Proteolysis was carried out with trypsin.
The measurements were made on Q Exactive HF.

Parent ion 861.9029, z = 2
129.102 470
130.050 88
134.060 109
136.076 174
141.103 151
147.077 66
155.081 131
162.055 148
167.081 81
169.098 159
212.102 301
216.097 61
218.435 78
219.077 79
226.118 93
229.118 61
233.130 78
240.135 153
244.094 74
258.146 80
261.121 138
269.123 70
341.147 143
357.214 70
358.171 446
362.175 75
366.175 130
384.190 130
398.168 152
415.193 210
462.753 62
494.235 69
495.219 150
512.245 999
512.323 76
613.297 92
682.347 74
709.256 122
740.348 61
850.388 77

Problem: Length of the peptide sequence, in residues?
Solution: 15 residues.

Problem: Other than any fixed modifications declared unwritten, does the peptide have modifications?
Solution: None.

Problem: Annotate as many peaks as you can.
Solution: 147.08 = y1 +Q | 261.12 = y2 +N | 358.17 = y3 +P | 415.19 = y4 +G | 512.25 = y5 +P | 613.30 = y6 +T | 258.15 = b2 +EK | 357.21 = b3 +V | 850.39 = b7 | 130.05 = y1-17 | 244.09 = y2-17 | 341.15 = y3-17 | 398.17 = y4-17 | 495.22 = y5-17 | 240.14 = b2-18 | 155.08 = int(PG) | 212.10 = int(NP) | 229.12 = int(VE) | 269.12 = int(GPN) | 366.18 = int(PGPN) | 136.08 = immonium Y

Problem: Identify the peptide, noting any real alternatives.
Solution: EKVEYSNPYTPGPNQ (prob. 0.99)

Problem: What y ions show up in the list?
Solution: y1, y2, y3, y4, y5 and y6.

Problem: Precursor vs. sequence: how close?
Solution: Calculated m/z 861.9021 implies an error of +0.9 ppm.